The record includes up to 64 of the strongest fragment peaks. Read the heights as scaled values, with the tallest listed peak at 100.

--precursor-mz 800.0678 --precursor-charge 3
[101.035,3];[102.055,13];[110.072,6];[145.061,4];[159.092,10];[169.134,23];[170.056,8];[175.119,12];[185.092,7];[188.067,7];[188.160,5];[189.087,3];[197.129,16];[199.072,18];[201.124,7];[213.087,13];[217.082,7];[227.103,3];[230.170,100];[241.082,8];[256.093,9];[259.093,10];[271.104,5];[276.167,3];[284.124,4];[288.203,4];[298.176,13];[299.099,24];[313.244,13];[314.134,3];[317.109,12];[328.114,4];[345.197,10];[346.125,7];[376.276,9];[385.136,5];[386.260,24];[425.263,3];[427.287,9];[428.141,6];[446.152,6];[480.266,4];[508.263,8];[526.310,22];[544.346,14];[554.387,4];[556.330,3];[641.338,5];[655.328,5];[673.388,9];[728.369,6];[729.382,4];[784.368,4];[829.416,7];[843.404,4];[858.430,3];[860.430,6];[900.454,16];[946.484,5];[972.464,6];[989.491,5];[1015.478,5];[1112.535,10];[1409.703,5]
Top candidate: (+229.16)-SEEWK(+100.02)PVTPDATSDTHLR, probable, 90%
Formula: C101[13C]4H161N26[15N]O37
Calculated mass: 2397.1651 Da
Precursor mass error: +6.9 ppm
Explained intensity: 37%
Backbone bonds with an ion: 11 of 17
From protein: Myomesin-3 (Myom3, A2ABU4)
Position in protein: 847-864
Organism: Mus musculus
Observed mass: 2397.182 Da
Residues the ladder does not order: S1-K5, P6-T8
Annotation:
immonium E 102.055
immonium H 110.072
immonium W 159.092
y1 175.119
whole tag 230.170
y2 288.203
y3 425.263
y4 526.310
y5 641.338
y6 728.369
y7 829.416
y8 900.454
y9 1015.478
y10 1112.535
y13 1409.703

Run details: Taxonomy: Mus musculus. Sample conditions: strain: C57BL/6 background; material: tibialis anterior muscle; health: mixed: healthy and Duchenne muscular dystrophy models; multiplexed genotypes: wild type, mdx, mdx52 (3 mice each); fraction: IEF fraction 28. The sample was digested using trypsin. The peptide ions were fragmented by HCD; the mass spectrometer was Q Exactive.